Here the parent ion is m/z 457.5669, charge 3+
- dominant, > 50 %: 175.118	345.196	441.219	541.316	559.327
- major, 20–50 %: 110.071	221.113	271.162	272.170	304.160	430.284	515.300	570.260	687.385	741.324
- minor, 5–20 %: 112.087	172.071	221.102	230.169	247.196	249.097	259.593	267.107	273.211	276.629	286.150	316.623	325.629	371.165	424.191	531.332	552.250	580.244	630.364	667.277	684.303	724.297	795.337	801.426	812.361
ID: [TMT6plex]-DLTAGNEHER
Reliability: secure, 99%
Close rivals: none
Mods: a TMT 6/10/11-plex tag on the N-terminus | Molecular formula: C53[13C]4H92N17[15N]O21 | Error: -0.0 ppm | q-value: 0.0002 | Measured neutral mass: 1369.679 Da
Assigned peaks:
mz,ion
345.20,b1
559.33,b3
175.12,y1
541.32,b3-H2O
441.22,y3
110.07,immonium H
741.32,y6
304.16,y2
687.39,b5
430.28,a2
570.26,y4
221.11,y3²⁺
630.36,b4
812.36,y7
249.10,int. EH-H2O
684.30,y5
531.33,a3
724.30,y6-NH3
230.17,intact tag
267.11,int. EH
552.25,y4-H2O
276.63,y4-H2O²⁺
801.43,b6
795.34,y7-NH3
371.17,y6²⁺
112.09,immonium R-NH3
424.19,y3-NH3
172.07,int. GN
286.15,y2-H2O
667.28,y5-NH3

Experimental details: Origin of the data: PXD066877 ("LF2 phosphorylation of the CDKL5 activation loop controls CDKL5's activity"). Source organism: Chlamydomonas reinhardtii. Conditions of this sample: method: TMT 6-plex, Q Exactive Plus. Digested with trypsin. Method used for fragmentation: HCD.